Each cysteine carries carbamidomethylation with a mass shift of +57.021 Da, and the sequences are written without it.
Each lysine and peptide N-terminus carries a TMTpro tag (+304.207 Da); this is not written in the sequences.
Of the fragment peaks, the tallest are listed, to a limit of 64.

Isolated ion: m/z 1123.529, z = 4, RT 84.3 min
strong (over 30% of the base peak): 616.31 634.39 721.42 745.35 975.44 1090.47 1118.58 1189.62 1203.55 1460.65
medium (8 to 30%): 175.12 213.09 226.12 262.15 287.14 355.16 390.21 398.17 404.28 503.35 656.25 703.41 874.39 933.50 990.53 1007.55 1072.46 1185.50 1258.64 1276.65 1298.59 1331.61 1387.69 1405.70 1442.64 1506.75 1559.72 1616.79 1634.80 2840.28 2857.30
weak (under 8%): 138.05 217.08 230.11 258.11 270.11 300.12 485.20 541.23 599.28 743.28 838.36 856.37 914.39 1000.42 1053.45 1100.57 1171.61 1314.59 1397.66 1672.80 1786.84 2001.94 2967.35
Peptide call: VVMSPDGQASETQPQEGEDSLGSANLVEQLDTEEPEQSR (near certain, 99%)
Formula: C178[13C]7H297N49[15N]2O76S
Monoisotopic mass: 4490.0839 Da
Backbone bonds with an ion: 27 of 38
Protein: Small ribosomal subunit protein mS27 (Mrps27, D4A3E8)
Taxon: Rattus norvegicus
Neutral mass: 4490.087 Da
Order not shown by the fragments: P5-D6, P14-L21, G22-A24, P35-E36
Marked peaks:
175.12: y1
262.15: y2
390.21: y3
616.31: y5
745.35: y6
874.39: y7
975.44: y8
1090.47: y9
1203.55: y10
1331.61: y11
1460.65: y12
1559.72: y13
1672.80: y14
1786.84: y15
2001.94: y18
2857.30: y26
404.28: b1
503.35: b2
634.39: b3
721.42: b4
933.50: b6
990.53: b7
1118.58: b8
1189.62: b9
1276.65: b10
1405.70: b11
1506.75: b12
1634.80: b13
599.28: y5-NH3
1072.46: y9-H2O
1314.59: y11-NH3
1442.64: y12-H2O
2840.28: y26-NH3
2967.35: y27-H2O
703.41: b4-H2O
1100.57: b8-H2O
1171.61: b9-H2O
1258.64: b10-H2O
1387.69: b11-H2O
1616.79: b13-H2O
213.09: int. PD
217.08: int. SE
226.12: int. QP
230.11: int. TQ
258.11: int. QE
270.11: int. PDG
287.14: int. QAS
300.12: int. SPD
355.16: int. PQE
398.17: int. PDGQ
541.23: int. PQEGE
656.25: int. PQEGED

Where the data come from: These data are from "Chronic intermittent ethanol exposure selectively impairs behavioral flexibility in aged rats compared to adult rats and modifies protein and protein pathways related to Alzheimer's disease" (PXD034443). The sample was taken from Rattus norvegicus. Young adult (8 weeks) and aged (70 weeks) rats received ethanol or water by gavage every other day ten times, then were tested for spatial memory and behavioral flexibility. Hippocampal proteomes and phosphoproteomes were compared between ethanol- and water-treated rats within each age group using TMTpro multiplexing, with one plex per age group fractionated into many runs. Sample conditions: material: hippocampus; time: aged (70 weeks old at start); tmt mix: ethanol gavage and water gavage rats; fraction: 6. Proteolysis was carried out with trypsin. The peptides were measured on Q Exactive HF.